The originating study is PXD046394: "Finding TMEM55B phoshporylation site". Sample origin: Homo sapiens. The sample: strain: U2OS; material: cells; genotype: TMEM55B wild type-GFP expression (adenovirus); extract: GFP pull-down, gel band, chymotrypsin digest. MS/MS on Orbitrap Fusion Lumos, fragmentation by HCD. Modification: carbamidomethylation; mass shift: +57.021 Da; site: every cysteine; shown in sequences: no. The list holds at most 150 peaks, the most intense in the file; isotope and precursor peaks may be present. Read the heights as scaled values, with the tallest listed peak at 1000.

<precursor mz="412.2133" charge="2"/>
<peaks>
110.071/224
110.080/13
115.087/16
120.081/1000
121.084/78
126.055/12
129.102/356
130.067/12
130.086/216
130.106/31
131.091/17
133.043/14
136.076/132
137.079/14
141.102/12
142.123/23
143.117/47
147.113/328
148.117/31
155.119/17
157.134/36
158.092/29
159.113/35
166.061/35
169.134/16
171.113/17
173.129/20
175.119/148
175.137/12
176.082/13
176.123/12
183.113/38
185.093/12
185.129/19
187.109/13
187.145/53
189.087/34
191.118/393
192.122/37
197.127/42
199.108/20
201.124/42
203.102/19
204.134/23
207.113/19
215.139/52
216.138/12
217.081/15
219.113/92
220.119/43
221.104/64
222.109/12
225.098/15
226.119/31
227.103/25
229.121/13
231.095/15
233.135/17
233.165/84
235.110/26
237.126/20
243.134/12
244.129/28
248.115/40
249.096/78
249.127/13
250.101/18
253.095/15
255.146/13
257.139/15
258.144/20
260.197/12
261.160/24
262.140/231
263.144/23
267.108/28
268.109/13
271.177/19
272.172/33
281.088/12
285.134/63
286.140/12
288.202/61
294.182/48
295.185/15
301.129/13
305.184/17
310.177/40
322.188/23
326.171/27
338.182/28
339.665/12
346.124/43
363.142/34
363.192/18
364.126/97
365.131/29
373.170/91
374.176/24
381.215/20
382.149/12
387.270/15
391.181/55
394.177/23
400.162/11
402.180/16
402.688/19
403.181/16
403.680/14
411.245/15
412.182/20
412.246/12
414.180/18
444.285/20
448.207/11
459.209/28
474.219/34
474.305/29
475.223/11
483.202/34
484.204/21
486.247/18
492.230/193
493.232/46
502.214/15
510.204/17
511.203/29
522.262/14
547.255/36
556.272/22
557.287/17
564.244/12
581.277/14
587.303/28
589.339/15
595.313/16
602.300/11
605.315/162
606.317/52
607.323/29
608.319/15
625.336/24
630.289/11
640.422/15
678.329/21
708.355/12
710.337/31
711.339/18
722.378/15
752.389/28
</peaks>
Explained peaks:
147.113	y1 +K
262.140	y2 +D
391.181	y3 +E
492.230	y4 +T
605.315	y5 +I
752.389	y6 +F
219.113	b2 +AF
129.102	y1-H2O
130.086	y1-NH3
244.129	y2-H2O
373.170	y3-H2O
474.219	y4-H2O
587.303	y5-H2O
191.118	a2
187.145	internal IT-CO
197.127	internal IT-H2O
215.139	internal IT
233.165	internal FI-CO
261.160	internal FI
346.124	internal TED
459.209	internal ITED
120.081	Imm-F
121.084	Imm-F iso1
130.106	y1-H2O iso1
131.091	y1-NH3 iso1
148.117	y1 iso1
192.122	a2 iso1
263.144	y2 iso1
374.176	y3-H2O iso1
475.223	y4-H2O iso1
493.232	y4 iso1
606.317	y5 iso1
607.323	y5 iso2
Best hit: AFITEDK [almost certain, 99%]
Modified residues: none
Elemental formula: C37H58N8O13
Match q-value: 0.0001
Protein: E3 ubiquitin-protein ligase RNF213 (RNF213, Q63HN8)